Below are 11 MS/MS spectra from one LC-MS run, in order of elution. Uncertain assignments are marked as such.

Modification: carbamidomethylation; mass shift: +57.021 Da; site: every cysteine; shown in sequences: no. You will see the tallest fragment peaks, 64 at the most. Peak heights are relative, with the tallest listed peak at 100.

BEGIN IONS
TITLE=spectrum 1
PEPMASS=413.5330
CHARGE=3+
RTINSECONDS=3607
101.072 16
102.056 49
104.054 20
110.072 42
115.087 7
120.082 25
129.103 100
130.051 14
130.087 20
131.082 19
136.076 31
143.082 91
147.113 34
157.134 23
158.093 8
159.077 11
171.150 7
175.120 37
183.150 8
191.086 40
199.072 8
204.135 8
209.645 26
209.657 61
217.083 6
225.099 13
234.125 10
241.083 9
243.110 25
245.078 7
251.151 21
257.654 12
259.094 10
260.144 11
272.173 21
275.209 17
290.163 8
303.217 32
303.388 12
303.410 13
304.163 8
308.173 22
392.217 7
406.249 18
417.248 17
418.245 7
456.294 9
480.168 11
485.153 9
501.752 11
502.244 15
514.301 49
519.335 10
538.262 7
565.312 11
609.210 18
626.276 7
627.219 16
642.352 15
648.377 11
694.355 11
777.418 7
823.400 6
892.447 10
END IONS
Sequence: SMQDEELMKK
Match confidence: almost certain, 99%
Molecular formula: C50H87N13O19S2 | Protein's organism: Drosophila melanogaster | Observed mass: 1237.577 Da
Marked peaks:
y1-H2O	129.10
immonium E	102.06
a2	191.09
y1	147.11
y1-NH3	130.09
immonium M	104.05
y3	406.25
y2	275.21
immonium Q	101.07
y8-NH3²⁺	502.24
y8-H2O²⁺	501.75
y5	648.38
y4	519.34
y7	892.45
y6	777.42

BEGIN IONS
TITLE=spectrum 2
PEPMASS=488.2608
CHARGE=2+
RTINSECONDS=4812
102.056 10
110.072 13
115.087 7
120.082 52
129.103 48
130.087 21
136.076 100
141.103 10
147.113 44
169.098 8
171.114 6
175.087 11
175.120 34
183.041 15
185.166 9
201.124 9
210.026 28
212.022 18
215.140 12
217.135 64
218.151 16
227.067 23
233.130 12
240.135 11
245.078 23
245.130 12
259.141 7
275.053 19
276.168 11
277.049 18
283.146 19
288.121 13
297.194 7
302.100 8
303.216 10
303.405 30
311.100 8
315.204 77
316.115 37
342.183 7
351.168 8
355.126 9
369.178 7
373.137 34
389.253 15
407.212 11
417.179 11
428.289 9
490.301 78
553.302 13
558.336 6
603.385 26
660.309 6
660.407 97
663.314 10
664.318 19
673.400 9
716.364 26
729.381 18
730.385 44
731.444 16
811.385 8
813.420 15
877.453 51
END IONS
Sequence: (fo)-TDAGLTITR
Match confidence: highly likely, 90%
Molecular formula: C40H70N12O16 | Protein's organism: Drosophila melanogaster | Observed mass: 974.507 Da
Marked peaks:
y6	660.41
y4	490.30
b3	316.12
y1	175.12
b4	373.14
y5	603.39
b2-H2O	227.07
b2	245.08
y7	731.44
y3	389.25
a3	288.12
y2	276.17
a1	102.06
b4-H2O	355.13
y2-NH3	259.14

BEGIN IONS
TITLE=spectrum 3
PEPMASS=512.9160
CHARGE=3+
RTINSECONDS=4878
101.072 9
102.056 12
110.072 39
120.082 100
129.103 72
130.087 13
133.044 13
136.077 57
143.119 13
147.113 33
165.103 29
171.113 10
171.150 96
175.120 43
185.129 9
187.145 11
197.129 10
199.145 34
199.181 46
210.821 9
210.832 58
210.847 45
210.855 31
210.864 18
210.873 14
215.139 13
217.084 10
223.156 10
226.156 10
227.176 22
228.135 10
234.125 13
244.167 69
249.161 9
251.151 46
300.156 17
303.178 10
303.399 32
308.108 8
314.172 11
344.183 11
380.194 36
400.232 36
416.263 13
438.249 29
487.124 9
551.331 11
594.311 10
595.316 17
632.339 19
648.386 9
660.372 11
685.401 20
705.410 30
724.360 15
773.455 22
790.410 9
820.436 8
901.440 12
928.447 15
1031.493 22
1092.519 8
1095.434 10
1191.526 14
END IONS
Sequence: VVFCD(-h2o)GGDGPLGHPK
Match confidence: more likely than not, 80%
Observed mass: 1535.726 Da
Marked peaks:
immonium F	120.08
a2	171.15
y1-H2O	129.10
y2	244.17
immonium H	110.07
b2	199.15
y1	147.11
y7	705.41
y4	438.25
y11	1031.49
y12	1191.53
y1-NH3	130.09
immonium C(cam)	133.04
y5	551.33
y2-H2O	226.16
y6	648.39
y8	820.44

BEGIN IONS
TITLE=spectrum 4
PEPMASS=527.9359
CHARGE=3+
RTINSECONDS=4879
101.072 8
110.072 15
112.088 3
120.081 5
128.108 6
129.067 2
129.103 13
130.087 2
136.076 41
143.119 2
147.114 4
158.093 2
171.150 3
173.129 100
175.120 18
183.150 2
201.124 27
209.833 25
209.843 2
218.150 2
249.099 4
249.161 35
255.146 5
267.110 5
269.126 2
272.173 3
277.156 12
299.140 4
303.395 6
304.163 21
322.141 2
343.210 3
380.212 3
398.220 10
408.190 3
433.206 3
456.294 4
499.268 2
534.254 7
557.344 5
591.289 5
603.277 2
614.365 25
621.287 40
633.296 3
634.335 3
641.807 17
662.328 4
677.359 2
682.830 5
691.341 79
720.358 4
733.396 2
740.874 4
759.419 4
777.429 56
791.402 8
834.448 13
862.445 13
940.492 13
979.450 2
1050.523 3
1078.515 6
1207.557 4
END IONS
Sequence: unidentified
Observed mass: 1580.786 Da

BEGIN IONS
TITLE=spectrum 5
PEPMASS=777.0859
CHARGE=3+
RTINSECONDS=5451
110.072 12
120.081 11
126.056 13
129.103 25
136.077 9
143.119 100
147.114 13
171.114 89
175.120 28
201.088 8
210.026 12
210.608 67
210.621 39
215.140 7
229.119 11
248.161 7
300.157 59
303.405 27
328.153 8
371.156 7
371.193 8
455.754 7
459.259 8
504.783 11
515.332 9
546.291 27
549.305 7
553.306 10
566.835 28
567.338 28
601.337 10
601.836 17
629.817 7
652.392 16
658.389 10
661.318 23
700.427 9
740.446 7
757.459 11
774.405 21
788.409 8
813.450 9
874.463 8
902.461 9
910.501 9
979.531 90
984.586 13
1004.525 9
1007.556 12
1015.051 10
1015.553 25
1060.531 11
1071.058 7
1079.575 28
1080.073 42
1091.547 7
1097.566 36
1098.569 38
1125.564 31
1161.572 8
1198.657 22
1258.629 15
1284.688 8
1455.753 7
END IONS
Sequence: AVEAPIHRPVPTSAQLDELER via the M+1 peak
Match confidence: almost certain, 99%
Molecular formula: C101H166N30O33 | Protein's organism: Drosophila melanogaster | Observed mass: 2328.236 Da (M+1 peak)
Marked peaks:
a2	143.12
y17²⁺	979.53
b2	171.11
b3	300.16
y19²⁺ M+1	1080.07
y1	175.12
y19²⁺	1079.58
y4	546.29
y18²⁺ M+1	1015.55
y5	661.32
y6	774.41
y11	1258.63
immonium H	110.07
internal VE	229.12
y9	1060.53
y18²⁺	1015.05
y7	902.46
internal PIHRPV	700.43
b19-NH3²⁺	1004.53
y15²⁺	874.46
internal EA	201.09
b4	371.19
y10	1161.57
y19-NH3²⁺	1071.06
y11²⁺	629.82

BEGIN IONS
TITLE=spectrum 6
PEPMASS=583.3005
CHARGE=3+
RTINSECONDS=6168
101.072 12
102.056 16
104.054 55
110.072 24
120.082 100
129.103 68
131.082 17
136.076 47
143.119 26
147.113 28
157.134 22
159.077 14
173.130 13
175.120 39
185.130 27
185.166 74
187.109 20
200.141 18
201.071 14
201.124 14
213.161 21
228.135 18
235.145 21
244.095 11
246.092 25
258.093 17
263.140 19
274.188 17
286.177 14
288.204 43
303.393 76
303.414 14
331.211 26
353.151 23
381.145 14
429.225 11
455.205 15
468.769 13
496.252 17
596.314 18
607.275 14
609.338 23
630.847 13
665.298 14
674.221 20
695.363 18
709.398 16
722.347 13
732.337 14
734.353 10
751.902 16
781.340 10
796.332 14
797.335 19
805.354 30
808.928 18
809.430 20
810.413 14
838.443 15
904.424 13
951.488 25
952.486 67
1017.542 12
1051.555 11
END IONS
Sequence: MNLESRPVVFEDVGR
Match confidence: highly likely, 95%
Molecular formula: C75H122N22O24S | Protein's organism: Drosophila melanogaster | Observed mass: 1746.880 Da
Marked peaks:
immonium F	120.08
immonium M	104.05
y1	175.12
y3	331.21
b2	246.09
y14²⁺ M+1	809.43
y14²⁺	808.93
y12²⁺	695.36
immonium E	102.06
y13²⁺	751.90
y6	722.35
y11²⁺	630.85
y9	1017.54

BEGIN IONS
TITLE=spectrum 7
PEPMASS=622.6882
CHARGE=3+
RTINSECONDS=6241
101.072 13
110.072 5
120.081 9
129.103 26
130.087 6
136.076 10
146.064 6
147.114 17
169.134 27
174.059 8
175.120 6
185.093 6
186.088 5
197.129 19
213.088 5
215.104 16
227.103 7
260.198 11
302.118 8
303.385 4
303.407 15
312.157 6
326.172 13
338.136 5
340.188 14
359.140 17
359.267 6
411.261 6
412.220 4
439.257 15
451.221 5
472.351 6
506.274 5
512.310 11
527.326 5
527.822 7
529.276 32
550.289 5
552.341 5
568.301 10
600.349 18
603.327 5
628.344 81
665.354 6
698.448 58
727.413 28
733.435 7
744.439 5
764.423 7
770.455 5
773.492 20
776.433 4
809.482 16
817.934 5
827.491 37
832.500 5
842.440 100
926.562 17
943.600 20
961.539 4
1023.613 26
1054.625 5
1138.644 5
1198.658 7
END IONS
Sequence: TREAAVVDPVEPELVIK via the M+1 peak
Match confidence: almost certain, 99%
Molecular formula: C83H141N21O27 | Observed mass: 1865.043 Da (M+1 peak)
Marked peaks:
b8	842.44
b6	628.34
y6	698.45
y7	827.49
b5	529.28
b7	727.41
internal PV-CO	169.13
y9	1023.61
y1-H2O	129.10
internal PV	197.13
a6	600.35
y1	147.11
y8	926.56
y7-H2O	809.48
internal VD	215.10
internal PELV	439.26
internal PEL	340.19
internal PVE	326.17
y2	260.20
y9²⁺	512.31
internal EP	227.10
internal DP-CO	185.09
y1-NH3	130.09
internal PVEPEL	665.35
y3	359.27
internal VDP	312.16
y4	472.35
y10	1138.64
internal PELVI	552.34
internal DP	213.09

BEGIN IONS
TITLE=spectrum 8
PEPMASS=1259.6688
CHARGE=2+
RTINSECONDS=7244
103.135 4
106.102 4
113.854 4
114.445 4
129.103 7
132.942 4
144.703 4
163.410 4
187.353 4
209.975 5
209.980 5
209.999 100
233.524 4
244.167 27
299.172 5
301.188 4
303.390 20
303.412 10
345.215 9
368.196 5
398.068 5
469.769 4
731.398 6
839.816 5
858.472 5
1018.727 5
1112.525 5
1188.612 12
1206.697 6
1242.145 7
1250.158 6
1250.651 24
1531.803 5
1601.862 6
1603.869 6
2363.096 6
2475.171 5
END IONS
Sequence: QGLSISSDKATQLSEQLGSELTPK via the M+1 peak
Match confidence: highly likely, 90%
Molecular formula: C106H181N29O41 | Protein's organism: Drosophila melanogaster | Observed mass: 2517.323 Da (M+1 peak)
Marked peaks:
y2	244.17
p-NH3²⁺	1250.65
y11	1188.61
y3	345.22
y1-H2O	129.10
p-H2O²⁺	1250.16
y15	1601.86
y7	731.40
b4-H2O	368.20
b3	299.17
internal KAT	301.19

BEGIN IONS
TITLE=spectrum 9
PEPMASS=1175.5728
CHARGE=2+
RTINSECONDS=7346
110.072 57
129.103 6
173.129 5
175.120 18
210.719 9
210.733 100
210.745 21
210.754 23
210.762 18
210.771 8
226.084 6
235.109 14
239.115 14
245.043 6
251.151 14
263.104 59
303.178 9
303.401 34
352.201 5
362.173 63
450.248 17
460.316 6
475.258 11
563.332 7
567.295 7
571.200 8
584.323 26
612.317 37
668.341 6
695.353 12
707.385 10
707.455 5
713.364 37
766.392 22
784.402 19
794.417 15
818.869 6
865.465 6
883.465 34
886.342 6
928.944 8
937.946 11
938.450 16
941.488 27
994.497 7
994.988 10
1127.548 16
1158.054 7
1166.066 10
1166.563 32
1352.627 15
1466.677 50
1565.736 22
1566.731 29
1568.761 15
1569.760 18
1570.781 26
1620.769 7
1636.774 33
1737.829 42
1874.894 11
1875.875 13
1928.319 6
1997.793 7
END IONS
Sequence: DFVLHTAVN(-nh3)DGQEFSGSIFQR
Match confidence: less likely, 35%
Observed mass: 2349.131 Da
Marked peaks:
b3	362.17
b2	263.10
immonium H	110.07
b5	612.32
b6	713.36
b8	883.47
p-H2O²⁺	1166.56
y14	1566.73
y8	941.49
a5	584.32
b7-H2O	766.39
b7	784.40
y1	175.12
y3	450.25
y7	794.42
y12-H2O	1352.63
a2	235.11
internal HT	239.12
internal LH	251.15
y17	1875.88
b6-H2O	695.35
b4	475.26
y18²⁺	994.99
y6	707.39
y2	303.18
y4	563.33
b8-H2O	865.47
internal LHT	352.20

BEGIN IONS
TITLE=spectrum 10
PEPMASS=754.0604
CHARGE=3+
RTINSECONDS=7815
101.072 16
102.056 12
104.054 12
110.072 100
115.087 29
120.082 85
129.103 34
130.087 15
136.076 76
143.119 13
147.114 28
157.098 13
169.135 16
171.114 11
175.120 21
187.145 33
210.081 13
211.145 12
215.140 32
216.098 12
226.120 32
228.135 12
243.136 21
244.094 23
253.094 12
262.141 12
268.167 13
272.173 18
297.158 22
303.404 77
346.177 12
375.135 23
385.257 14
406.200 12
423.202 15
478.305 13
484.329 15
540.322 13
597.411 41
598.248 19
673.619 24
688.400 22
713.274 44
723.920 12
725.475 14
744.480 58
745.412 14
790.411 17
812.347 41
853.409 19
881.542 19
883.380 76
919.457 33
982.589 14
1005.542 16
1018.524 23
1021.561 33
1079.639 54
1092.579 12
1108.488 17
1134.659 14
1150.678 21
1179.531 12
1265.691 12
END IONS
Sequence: RLELYDEVM(ox)SPVIAWYEK via the M+3 peak
Match confidence: about even, 50%
Observed mass: 2259.159 Da (M+3 peak)
Marked peaks:
immonium Y	136.08
y1-H2O	129.10
b7	919.46
y1	147.11
b8	1018.52
b6	790.41
y8	1005.54
y1-NH3	130.09
immonium E	102.06
immonium M	104.05
y9	1092.58

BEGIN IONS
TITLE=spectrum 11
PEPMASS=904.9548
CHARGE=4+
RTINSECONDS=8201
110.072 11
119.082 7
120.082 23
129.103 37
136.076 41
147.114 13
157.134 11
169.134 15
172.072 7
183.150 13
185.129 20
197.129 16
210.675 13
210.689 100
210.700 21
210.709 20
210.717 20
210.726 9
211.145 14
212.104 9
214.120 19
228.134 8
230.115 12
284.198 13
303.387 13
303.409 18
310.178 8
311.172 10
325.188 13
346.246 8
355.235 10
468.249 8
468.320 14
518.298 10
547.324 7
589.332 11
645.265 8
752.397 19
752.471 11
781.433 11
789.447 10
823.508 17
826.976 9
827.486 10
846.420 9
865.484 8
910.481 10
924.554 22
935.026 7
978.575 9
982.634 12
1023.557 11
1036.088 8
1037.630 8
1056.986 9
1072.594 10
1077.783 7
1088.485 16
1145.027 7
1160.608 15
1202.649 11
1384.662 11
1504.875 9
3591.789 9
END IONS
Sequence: TQKPIIAAVNGYALGGGCELAM(ox)MCDIIYAGDKAK via the M+1 peak
Match confidence: more likely than not, 80%
Other contenders: TQKPIIAAVNGYALGGGCELAMM(ox)CDIIYAGDKAK via the M+1 peak, less likely, 5%
Protein's organism: Drosophila melanogaster | Observed mass: 3615.790 Da (M+1 peak)
Marked peaks (first sequence):
immonium Y	136.08
y1-H2O	129.10
y7	752.40
b8	823.51
y20²⁺	1088.49
y1	147.11
b2	230.12
y6	589.33
b7	752.47
y12	1384.66
y5	518.30
internal IAAV	355.24
b2-H2O	212.10
y9	978.58
y3	346.25
y8	865.48
b4²⁺	228.13
y21²⁺	1145.03
b11²⁺	547.32
internal GGG	172.07

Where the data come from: Taxon: Drosophila melanogaster. Digested with trypsin. Fragmentation method: HCD.